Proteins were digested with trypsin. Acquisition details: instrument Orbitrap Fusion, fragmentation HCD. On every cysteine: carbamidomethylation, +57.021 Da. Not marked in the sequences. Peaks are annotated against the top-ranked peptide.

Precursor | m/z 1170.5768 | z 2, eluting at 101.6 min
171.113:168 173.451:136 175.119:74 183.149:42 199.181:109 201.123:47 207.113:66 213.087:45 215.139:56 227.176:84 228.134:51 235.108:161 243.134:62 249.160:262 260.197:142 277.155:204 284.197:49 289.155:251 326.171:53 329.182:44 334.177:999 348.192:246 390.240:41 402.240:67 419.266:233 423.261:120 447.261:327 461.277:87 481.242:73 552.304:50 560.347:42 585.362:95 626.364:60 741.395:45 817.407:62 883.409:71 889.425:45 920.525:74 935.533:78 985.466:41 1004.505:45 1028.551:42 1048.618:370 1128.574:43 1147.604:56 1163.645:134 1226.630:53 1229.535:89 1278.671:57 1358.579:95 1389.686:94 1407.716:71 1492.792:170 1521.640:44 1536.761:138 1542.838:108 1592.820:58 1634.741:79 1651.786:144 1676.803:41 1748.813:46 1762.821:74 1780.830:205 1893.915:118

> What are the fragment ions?
260.197 (y2 +IK), 423.261 (y3 +Y), 552.304 (y4 +E), 935.533 (y7 +RNI), 1048.618 (y8 +I), 1163.645 (y9 +D), 1278.671 (y10 +D), 1407.716 (y11 +E), 1536.761 (y12 +E), 1651.786 (y13 +D), 1780.830 (y14 +E), 1893.915 (y15 +I), 171.113 (b2 +VA), 334.177 (b3 +Y), 447.261 (b4 +L), 560.347 (b5 +I), 1762.821 (y14-H2O), 419.266 (a4), 199.181 (int(LI-CO)), 207.113 (int(AY-CO)), 215.139 (int(IE-CO)), 227.176 (int(LI)), 228.134 (int(NI)), 235.108 (int(AY)), 243.134 (int(IE)), 249.160 (int(YL-CO)), 277.155 (int(YL)), 348.192 (int(AYL)), 390.240 (int(YLI)), 461.277 (int(AYLI))

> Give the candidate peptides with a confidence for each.
VAYLIEDEEDDIRNIEYIK (90%)